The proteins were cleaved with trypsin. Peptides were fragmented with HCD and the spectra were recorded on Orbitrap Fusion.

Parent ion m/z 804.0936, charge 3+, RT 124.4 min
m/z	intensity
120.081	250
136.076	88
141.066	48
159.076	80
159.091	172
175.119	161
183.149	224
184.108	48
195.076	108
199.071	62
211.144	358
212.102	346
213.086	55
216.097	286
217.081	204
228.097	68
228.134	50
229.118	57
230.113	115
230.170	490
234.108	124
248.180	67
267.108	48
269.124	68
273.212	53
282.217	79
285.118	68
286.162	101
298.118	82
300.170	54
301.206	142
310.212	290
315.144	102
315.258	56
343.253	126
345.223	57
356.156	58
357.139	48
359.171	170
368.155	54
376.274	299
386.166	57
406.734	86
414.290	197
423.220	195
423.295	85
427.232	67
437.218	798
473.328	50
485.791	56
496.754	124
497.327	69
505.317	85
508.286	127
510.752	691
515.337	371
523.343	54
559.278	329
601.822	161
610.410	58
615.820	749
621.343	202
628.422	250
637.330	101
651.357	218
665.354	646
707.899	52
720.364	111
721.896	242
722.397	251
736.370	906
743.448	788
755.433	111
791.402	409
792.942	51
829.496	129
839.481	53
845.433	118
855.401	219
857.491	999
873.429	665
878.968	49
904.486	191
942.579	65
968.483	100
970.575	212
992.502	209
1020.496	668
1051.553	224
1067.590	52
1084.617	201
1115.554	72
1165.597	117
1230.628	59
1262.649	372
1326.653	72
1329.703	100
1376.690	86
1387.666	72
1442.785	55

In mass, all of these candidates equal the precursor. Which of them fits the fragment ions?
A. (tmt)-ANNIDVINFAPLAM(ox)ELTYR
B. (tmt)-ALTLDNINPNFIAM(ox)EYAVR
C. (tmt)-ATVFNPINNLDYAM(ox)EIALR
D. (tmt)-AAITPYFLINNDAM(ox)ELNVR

B fits best. Series b and y, matched ions: 2 for A, 17 for B, 2 for C and 2 for D.

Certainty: 99%
Peak identities:
- 175.119: y1
- 345.223: y3
- 508.286: y4
- 637.330: y5
- 855.401: y7
- 968.483: y8
- 1115.554: y9
- 1326.653: y11
- 301.206: b1
- 414.290: b2
- 515.337: b3
- 628.422: b4
- 743.448: b5
- 857.491: b6
- 970.575: b7
- 1084.617: b8
- 1442.785: b11
- 720.364: y6-64
- 791.402: y7-64
- 904.486: y8-64
- 1051.553: y9-64
- 1165.597: y10-64
- 1262.649: y11-64
- 1376.690: y12-64
- 497.327: b3-18
- 610.410: b4-18
- 839.481: b6-18
- 1067.590: b8-17
- 273.212: a1
- 829.496: a6
- 942.579: a7
- 359.171: internal PNF
- 120.081: immonium F
- 136.076: immonium Y
- 230.170: cleaved tag